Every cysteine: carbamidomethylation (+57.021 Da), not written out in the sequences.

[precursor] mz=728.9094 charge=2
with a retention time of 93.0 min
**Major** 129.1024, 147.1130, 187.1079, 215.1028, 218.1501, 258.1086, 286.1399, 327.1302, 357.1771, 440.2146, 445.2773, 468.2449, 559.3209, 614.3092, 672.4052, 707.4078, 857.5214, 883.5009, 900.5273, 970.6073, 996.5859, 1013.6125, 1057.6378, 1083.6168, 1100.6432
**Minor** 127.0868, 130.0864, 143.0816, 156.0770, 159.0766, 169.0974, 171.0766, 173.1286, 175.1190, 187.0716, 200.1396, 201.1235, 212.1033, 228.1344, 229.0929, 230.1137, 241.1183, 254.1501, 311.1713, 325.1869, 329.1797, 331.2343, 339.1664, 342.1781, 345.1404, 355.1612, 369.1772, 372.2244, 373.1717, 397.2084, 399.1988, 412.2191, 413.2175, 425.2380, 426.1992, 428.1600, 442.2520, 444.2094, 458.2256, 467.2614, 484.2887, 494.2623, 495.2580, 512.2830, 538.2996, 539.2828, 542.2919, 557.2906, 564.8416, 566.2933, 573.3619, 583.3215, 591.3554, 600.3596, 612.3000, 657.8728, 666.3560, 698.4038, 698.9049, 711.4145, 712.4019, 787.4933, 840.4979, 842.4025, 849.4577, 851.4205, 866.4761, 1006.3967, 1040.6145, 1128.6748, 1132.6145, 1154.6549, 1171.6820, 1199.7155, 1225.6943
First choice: VDAASLK(carb)GLNNLAK
Estimated confidence: 90%
Mods: carbamylation on K7; Error: -0.2 ppm; Cleavages seen: 11 of 13; Source protein: Decorin (DCN, P07585); Position in protein: 236-249; Organism: Homo sapiens; Order not shown by the fragments: V1-D2, K7-G8
Matched peaks:
129.10	y1-H2O
130.09	y1-NH3
143.08	internal AA
147.11	y1
159.08	internal AS
187.07	internal DA
187.11	a2
200.14	y2-H2O
201.12	y2-NH3
212.10	internal AAS-H2O
215.10	b2
218.15	y2
228.13	internal LN
229.09	internal NN
230.11	internal AAS
258.11	internal DAA
286.14	b3
329.18	a4
331.23	y3
339.17	b4-H2O
342.18	internal LNN
345.14	internal DAAS
357.18	b4
372.22	internal SLK(carb)
399.20	internal GLNN
413.22	internal NNLA
426.20	b5-H2O
442.25	y8-NH3 2+
444.21	b5
445.28	y4
539.28	b6-H2O
542.29	y5-NH3
557.29	b6
559.32	y5
672.41	y6
712.40	y7-NH3
883.50	y8-NH3
900.53	y8
996.59	y9-NH3
1013.61	y9
1083.62	y10-NH3
1100.64	y10
1154.65	y11-NH3
1171.68	y11
1225.69	y12-NH3

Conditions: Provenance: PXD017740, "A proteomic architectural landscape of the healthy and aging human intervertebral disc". The sample comes from Homo sapiens. Spatial proteomics of human lumbar intervertebral discs from a young and an aged cadaver, sampling 11 locations (outer and inner annulus fibrosus, nucleus pulposus and transition zone) across three disc levels to build a reference proteome and describe age-related changes. Recorded for this sample: material: intervertebral disc; extract: 4M guanidine hydrochloride extract, tryptic peptides; fraction: high pH reversed-phase fraction 2. The digest was prepared with trypsin. Mass spectrometer: Orbitrap Fusion Lumos. Fragmentation method: HCD.